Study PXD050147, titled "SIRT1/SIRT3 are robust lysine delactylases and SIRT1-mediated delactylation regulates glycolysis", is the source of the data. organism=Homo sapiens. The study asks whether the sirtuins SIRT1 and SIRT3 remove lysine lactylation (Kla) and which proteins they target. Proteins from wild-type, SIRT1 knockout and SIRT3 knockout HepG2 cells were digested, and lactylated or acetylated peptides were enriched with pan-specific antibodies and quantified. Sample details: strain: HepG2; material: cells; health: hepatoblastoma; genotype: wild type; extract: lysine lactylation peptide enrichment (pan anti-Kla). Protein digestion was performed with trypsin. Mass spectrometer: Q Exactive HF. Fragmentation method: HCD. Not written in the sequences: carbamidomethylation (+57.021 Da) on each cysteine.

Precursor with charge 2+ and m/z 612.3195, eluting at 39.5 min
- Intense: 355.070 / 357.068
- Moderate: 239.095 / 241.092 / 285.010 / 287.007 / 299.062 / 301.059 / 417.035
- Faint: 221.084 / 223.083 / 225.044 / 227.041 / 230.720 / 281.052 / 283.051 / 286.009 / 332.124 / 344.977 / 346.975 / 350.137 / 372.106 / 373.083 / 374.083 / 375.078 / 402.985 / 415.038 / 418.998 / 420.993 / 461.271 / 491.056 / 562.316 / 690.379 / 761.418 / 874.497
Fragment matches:
| m/z | ion |
|---|---|
| 461.27 | y3 |
| 562.32 | y4 |
| 690.38 | y5 |
| 761.42 | y6 |
| 874.50 | y7 |
| 350.14 | b3 |
| 332.12 | b3-H2O |
Top candidate: DSFLAQTK(+72.02)NK
Chance of being right: 0.30
Close rivals: DSFLAQTKNK(+72.02) (prob. 0.05)
Measured neutral mass: 1222.624 Da